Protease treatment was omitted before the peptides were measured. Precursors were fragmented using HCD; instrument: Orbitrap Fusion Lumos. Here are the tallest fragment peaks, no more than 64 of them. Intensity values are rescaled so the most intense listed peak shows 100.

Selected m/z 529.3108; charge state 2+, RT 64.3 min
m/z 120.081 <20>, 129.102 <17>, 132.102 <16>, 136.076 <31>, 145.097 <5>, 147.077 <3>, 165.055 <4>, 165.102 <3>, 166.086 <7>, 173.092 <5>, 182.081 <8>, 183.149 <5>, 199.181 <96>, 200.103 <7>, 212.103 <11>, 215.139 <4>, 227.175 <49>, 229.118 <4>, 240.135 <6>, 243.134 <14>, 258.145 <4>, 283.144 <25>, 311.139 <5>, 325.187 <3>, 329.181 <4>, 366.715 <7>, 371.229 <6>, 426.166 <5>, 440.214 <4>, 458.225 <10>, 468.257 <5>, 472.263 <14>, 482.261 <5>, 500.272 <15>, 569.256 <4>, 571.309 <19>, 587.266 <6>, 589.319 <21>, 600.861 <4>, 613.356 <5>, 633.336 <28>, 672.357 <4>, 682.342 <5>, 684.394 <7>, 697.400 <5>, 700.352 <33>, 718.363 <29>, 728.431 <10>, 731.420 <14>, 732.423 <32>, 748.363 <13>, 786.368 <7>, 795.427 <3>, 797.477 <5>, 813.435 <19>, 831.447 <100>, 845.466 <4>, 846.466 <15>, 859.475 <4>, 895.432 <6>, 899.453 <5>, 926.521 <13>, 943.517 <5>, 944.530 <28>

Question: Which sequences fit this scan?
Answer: ILLEKEAEL - very high, 99%

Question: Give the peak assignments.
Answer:
y7	831.447
a2	199.181
b2	227.175
y6-H2O	700.352
y6	718.363
y8	944.530
y5	589.319
y5-H2O	571.309
y7-H2O	813.435
y1	132.102
LEKE internal	500.272
y2-H2O	243.134
b8	926.521
EKEA internal	458.225
LEK internal	371.229
EK-H2O internal	240.135
b7	797.477
EK internal	258.145
KEA internal	329.181
Likely interfering peptide: YFDPANGKF (2+), giving y1 166.086, b2 311.139, b3 426.166, y6 633.336, y7 748.363, y8 895.432